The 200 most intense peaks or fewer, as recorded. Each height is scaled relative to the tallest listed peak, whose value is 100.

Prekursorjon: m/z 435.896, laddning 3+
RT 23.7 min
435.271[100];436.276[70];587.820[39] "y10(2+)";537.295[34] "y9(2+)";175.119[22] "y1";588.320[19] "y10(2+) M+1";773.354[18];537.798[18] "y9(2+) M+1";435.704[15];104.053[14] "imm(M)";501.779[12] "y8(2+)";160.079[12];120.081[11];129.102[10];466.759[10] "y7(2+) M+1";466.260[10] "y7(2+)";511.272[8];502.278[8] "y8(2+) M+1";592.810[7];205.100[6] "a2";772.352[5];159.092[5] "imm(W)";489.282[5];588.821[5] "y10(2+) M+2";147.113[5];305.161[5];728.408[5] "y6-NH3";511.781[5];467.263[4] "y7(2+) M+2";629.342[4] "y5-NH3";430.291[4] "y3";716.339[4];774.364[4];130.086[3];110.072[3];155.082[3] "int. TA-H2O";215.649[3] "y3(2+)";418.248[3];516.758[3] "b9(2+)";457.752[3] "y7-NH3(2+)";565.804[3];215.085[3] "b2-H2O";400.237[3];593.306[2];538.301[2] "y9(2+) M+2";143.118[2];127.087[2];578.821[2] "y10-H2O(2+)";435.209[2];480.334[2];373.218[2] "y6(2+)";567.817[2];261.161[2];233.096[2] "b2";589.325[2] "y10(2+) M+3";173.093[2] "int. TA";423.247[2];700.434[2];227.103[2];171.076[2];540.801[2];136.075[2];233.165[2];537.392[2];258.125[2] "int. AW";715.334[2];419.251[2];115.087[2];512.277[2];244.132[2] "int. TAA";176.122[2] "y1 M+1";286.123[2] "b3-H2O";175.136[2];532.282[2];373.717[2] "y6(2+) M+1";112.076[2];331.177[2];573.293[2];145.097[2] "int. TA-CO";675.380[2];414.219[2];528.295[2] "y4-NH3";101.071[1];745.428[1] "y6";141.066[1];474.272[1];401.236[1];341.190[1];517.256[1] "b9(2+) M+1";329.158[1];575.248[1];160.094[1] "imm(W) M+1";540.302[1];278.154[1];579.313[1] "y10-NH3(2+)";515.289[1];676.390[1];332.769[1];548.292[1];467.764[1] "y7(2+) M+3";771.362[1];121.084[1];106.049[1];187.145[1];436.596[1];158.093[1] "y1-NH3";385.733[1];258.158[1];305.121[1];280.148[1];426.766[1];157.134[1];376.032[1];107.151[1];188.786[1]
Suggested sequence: MTAAWVTDRVR (very high, 99%)
Calculated monoisotopic mass: 1304.6659 Da
Share of listed intensity explained: 41%
Bonds covered: 8 of 10
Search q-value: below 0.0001
Protein: Phosphatidylglycerol--prolipoprotein diacylglyceryl transferase (lgt, B2UR45)
Measured neutral mass: 1304.666 Da

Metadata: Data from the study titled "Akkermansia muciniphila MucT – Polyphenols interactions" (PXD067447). This one is from Akkermansia muciniphila ATCC BAA-835. Conditions of this sample: strain: MucT (ATCC BAA-835); material: cells; medium: basal medium; treatment: vehicle control; time: 12 h. Enzyme: trypsin. Instrument = Orbitrap Exploris 480; fragmentation = HCD.